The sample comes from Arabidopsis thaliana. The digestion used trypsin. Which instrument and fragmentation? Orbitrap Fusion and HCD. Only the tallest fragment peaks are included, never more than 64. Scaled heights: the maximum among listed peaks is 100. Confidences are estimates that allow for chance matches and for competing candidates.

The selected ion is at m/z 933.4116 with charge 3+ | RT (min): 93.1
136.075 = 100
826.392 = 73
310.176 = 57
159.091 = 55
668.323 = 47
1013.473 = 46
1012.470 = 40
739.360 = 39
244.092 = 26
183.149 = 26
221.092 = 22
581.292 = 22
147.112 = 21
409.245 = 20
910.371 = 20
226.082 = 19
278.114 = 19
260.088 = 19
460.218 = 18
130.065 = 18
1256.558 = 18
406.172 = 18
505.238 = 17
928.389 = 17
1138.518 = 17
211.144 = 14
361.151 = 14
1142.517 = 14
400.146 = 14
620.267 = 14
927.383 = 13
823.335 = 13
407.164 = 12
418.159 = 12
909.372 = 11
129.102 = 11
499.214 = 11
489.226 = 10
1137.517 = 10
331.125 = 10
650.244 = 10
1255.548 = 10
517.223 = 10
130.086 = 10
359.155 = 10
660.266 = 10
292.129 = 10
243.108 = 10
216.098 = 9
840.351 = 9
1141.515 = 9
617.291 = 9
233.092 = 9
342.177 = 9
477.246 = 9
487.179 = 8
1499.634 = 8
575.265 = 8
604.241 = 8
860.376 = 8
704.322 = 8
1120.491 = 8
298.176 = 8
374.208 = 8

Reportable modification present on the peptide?
None.

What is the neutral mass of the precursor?
Evaluating 3 × (m/z − 1.00728) gives 2797.213 Da.

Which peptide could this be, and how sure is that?
YGANVDGYSPIYNENEWSASGDVYK (prob. 99%)

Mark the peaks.
129.102 = y1-H2O+; 130.086 = y1-NH3+; 136.075 = immonium Y; 147.112 = y1+; 159.091 = immonium W; 183.149 = int. PI-CO; 211.144 = int. PI; 216.098 = int. ASG; 221.092 = b2+; 226.082 = int. NE-H2O; 243.108 = int. GAN; 244.092 = int. NE; 260.088 = int. SGD; 278.114 = int. YN; 292.129 = b3+; 298.176 = int. SPI; 310.176 = y2+; 331.125 = int. ASGD; 342.177 = int. GANV; 359.155 = int. SGDV; 374.208 = int. PIY; 406.172 = b4+; 409.245 = y3+; 477.246 = a5+; 487.179 = int. NENE; 505.238 = b5+; 581.292 = y5+; 617.291 = int. PIYNE; 620.267 = b6+; 660.266 = b7-NH3+; 668.323 = y6+; 739.360 = y7+; 826.392 = y8+; 840.351 = b8+; 909.372 = b9-H2O+; 927.383 = b9+; 1012.470 = y9+; 1013.473 = y9+ isotope; 1120.491 = b11-NH3+; 1137.517 = b11+; 1141.515 = y10+; 1255.548 = y11+

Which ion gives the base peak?
It is immonium Y at m/z 136.075: the immonium ion of tyrosine.

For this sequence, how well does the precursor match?
Theoretical m/z = 933.4121, thus error = -0.5 ppm.